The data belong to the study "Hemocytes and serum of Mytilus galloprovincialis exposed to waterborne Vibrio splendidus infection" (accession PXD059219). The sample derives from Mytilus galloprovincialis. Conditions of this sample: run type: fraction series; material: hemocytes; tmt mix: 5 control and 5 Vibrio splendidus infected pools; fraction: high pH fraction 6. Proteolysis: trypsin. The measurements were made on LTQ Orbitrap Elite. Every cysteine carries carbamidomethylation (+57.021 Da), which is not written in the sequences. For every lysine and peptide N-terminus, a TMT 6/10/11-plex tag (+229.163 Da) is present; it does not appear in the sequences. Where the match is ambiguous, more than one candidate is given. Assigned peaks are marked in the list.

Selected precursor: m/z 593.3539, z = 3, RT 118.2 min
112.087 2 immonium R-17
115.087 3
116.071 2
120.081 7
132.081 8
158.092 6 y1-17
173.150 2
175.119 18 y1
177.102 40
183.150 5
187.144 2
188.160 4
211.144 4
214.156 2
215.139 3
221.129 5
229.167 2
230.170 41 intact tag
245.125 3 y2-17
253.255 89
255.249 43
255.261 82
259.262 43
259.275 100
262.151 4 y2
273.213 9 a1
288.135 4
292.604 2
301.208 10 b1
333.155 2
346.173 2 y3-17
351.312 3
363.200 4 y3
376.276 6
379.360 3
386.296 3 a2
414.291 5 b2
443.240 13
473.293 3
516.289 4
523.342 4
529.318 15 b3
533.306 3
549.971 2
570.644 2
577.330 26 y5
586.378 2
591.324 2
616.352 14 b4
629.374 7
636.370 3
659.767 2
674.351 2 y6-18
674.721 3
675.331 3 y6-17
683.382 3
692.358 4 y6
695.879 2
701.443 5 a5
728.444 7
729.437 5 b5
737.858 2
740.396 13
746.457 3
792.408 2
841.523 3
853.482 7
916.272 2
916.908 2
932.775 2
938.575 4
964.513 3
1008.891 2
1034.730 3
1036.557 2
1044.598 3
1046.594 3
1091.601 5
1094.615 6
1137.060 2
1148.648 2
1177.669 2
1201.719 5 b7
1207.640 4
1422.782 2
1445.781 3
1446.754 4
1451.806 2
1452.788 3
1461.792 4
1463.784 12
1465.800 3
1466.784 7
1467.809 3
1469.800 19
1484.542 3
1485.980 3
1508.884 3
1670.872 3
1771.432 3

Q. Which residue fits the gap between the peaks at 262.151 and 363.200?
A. A gap of 101.049 fits threonine (T), residue mass 101.048.

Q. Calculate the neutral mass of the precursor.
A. 1777.040 Da; that is (m/z − 1.00728) times 3.

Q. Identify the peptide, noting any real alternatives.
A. ALDSIKDTLTSR (confidence 0.99)

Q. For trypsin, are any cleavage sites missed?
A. 1, on the C-terminal side of K6.

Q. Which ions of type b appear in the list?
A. b1, b2, b3, b4, b5 and b7.

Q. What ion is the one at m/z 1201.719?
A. The peak at m/z 1201.719 belongs to b7, i.e. the first 7 residues (ALDSIKD), charge 1+.